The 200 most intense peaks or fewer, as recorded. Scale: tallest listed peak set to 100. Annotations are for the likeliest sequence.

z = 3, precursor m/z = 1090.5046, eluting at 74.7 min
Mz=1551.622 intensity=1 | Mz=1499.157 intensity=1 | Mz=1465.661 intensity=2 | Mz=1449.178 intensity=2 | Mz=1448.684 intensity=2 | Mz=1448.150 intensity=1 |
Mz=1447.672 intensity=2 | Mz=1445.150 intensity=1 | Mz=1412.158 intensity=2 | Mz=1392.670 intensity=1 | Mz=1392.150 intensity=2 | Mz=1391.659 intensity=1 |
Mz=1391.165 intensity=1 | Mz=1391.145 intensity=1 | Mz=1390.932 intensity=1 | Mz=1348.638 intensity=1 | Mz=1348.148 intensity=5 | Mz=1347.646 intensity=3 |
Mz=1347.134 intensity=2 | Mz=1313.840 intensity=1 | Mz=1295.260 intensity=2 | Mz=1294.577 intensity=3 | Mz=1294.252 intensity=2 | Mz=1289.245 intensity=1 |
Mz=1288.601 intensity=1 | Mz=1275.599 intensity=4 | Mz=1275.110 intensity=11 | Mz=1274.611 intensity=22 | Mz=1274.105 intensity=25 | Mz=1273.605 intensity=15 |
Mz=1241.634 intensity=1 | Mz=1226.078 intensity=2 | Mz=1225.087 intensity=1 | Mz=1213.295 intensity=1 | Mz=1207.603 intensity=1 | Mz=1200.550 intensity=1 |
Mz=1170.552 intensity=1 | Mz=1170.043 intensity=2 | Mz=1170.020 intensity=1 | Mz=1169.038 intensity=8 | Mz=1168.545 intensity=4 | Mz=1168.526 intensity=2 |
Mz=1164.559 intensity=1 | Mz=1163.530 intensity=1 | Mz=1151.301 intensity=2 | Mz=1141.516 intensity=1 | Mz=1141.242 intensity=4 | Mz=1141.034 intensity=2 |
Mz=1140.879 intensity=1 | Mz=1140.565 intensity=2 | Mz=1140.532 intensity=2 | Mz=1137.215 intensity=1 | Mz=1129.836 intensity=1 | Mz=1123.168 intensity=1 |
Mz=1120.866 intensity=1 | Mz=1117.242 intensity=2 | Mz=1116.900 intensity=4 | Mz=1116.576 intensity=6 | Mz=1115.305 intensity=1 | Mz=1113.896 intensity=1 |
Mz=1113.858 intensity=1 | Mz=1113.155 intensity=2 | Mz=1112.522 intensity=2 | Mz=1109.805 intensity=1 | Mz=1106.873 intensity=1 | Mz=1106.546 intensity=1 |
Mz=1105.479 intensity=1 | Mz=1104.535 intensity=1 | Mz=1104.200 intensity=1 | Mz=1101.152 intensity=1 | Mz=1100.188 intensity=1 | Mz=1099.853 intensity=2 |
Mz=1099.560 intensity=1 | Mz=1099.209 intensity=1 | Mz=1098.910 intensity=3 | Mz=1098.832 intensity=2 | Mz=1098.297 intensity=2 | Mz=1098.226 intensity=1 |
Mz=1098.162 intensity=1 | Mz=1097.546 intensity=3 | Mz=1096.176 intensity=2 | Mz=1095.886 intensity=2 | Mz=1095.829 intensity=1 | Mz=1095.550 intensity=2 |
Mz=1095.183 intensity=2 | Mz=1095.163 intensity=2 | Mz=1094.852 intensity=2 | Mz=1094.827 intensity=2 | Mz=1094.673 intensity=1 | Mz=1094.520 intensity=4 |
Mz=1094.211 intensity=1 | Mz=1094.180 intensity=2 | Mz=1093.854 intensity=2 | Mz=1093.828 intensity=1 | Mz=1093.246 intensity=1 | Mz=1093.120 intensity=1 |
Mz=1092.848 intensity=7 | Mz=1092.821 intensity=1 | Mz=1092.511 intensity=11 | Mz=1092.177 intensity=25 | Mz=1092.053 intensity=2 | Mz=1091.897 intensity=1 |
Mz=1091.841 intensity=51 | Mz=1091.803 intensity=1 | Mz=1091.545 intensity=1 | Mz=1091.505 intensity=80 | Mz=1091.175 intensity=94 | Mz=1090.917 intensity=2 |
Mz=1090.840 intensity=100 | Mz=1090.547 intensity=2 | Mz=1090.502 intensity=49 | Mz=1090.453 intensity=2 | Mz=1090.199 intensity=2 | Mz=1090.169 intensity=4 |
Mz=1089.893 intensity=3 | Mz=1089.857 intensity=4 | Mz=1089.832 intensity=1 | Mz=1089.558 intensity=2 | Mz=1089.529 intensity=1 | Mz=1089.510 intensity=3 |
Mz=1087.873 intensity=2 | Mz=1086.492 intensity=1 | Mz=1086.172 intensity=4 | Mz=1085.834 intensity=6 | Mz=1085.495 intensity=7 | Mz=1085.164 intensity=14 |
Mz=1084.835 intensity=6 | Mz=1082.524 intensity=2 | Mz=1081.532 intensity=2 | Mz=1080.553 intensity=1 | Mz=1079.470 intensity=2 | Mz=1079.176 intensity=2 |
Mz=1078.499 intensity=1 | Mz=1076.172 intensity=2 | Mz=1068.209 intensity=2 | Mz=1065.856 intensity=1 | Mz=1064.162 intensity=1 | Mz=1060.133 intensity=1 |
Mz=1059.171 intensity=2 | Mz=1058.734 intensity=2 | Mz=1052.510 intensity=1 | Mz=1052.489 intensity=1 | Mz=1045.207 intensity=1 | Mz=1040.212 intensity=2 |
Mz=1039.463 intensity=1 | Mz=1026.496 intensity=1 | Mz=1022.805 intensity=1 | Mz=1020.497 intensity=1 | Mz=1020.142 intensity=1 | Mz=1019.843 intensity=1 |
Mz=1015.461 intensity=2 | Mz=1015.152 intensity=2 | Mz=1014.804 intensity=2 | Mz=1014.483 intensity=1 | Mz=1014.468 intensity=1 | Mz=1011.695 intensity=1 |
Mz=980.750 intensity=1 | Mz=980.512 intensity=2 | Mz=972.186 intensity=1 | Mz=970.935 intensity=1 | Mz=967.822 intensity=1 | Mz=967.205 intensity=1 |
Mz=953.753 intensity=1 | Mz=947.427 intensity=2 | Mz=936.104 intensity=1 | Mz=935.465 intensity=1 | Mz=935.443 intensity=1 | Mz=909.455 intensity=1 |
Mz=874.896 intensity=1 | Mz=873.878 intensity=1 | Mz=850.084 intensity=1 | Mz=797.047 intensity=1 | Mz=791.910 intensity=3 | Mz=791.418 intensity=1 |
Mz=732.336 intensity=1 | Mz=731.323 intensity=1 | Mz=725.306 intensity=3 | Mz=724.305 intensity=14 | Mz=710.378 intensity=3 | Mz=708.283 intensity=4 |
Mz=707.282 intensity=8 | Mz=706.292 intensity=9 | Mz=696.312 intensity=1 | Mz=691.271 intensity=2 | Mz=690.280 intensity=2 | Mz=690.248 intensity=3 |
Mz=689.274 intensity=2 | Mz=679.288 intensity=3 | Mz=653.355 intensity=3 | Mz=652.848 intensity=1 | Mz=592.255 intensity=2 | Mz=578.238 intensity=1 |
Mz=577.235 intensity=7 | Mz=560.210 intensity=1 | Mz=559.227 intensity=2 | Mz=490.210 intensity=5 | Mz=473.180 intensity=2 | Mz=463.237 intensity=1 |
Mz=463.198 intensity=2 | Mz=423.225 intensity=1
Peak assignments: 731.32 (y12 2+) | 874.90 (y15 2+ +TSV) | 1168.55 (y21 2+) | 1225.09 (y22 2+ +L) | 1273.61 (y23 2+ +P) | 1347.13 (y24 2+ +F) | 1447.67 (y26 2+ +NS) | 1014.48 (y27 3+ +F) | 1052.49 (y28 3+ +N) | 490.21 (b4) | 577.24 (b5 +S) | 724.31 (b6 +F) | 1448.15 (b26 2+) | 732.34 (y6-H2O) | 473.18 (b4-NH3) | 559.23 (b5-H2O) | 560.21 (b5-NH3) | 706.29 (b6-H2O) | 707.28 (b6-NH3) | 696.31 (a6) | 1084.84 (p-NH3 3+) | 1090.50 (p 3+) | 578.24 (b5 isotope) | 708.28 (b6-NH3 isotope) | 725.31 (b6 isotope) | 1085.16 (p-NH3 3+ isotope) | 1085.50 (p-NH3 3+ 2nd isotope) | 1085.83 (p-NH3 3+ 3rd isotope) | 1090.84 (p 3+ isotope) | 1091.18 (p 3+ 2nd isotope) | 1091.51 (p 3+ 3rd isotope) | 1169.04 (y21 2+ isotope) | 1274.11 (y23 2+ isotope) | 1274.61 (y23 2+ 2nd isotope) | 1275.11 (y23 2+ 3rd isotope) | 1347.65 (y24 2+ isotope) | 1348.15 (y24 2+ 2nd isotope) | 1348.64 (y24 2+ 3rd isotope)
ID: NNFNSFPLGGPTQFTSVHSINMEC(cam)NTIDK
Assignment confidence: highly likely, 90%
Formula: C141H213N39O47S2
Calculated mass: 3268.4917 Da
Matched intensity: 58%
Bond coverage: 11 of 28
Neutral mass: 3268.492 Da

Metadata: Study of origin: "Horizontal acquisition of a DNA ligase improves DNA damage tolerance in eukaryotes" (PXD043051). The specimen is from Adineta vaga. Enzyme used for proteolysis: trypsin. Note that the instrument was timsTOF Pro.